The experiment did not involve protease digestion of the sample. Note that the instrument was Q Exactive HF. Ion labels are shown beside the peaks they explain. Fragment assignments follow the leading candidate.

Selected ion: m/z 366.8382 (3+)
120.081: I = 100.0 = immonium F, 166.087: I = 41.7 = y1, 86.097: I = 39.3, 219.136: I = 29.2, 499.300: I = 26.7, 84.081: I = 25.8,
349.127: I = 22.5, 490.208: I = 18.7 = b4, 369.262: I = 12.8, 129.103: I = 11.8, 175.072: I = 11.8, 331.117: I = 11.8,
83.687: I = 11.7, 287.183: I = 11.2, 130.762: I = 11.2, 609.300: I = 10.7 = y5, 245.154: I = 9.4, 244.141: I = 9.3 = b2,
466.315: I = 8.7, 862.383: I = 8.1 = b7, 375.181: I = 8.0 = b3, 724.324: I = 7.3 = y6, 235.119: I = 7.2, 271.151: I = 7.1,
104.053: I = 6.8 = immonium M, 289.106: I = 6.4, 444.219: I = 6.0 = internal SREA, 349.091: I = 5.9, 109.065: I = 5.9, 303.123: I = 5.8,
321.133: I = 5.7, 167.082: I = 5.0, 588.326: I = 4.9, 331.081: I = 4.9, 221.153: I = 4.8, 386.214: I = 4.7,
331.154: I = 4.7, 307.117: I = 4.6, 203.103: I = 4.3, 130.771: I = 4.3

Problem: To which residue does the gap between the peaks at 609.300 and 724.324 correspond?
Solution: The separation is 115.024, consistent with aspartate (D) at residue mass 115.027.

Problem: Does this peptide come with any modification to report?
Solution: No reportable modification.

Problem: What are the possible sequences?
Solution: RSMDSREAF - 99%

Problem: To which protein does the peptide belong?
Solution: Schlafen family member 11 (SLFN11, Q7Z7L1), residues 141 to 149.